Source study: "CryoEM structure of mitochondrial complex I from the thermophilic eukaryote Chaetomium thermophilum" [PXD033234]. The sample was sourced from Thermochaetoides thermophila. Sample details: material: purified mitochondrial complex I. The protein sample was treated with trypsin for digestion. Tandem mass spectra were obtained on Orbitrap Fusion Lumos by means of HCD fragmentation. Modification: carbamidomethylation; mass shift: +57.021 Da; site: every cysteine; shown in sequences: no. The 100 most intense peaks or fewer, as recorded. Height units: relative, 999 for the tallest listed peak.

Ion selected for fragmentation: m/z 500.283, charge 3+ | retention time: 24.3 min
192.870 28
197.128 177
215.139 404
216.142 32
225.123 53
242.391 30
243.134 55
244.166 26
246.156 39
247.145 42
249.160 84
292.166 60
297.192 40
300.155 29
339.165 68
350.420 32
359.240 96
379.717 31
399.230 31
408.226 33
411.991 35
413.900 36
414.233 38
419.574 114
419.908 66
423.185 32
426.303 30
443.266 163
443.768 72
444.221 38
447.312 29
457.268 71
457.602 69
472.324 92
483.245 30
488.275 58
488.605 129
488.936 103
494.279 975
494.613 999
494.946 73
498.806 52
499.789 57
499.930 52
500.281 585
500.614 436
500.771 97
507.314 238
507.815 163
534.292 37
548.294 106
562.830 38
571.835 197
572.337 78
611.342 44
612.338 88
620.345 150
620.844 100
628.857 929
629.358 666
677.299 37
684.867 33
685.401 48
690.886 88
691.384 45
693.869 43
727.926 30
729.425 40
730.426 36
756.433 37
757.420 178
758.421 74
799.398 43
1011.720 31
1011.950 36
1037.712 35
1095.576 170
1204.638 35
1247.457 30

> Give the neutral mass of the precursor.
Computed: 1497.827 Da. Method: (m/z − 1.00728) × 3.

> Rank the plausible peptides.
EINEKRQELLAR
Chance of being right: 99%

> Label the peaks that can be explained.
215.139  a2
216.142  a2 13C
225.123  b2-H2O
243.134  b2
246.156  y2
339.165  b3-H2O
359.240  y3
419.574  y10+++
419.908  y10+++ 13C
443.266  y7++
443.768  y7++ 13C
457.268  y11+++
457.602  y11+++ 13C
472.324  y4
494.279  prec-H2O+++
494.613  prec-H2O+++ 13C
494.946  prec-H2O+++ 13C2
500.281  prec+++
500.614  prec+++ 13C
507.314  y8++
507.815  y8++ 13C
562.830  y9-H2O++
571.835  y9++
572.337  y9++ 13C
620.345  y10-NH3++
620.844  y10-NH3++ 13C
628.857  y10++
629.358  y10++ 13C
685.401  y11++
729.425  y6
730.426  y6 13C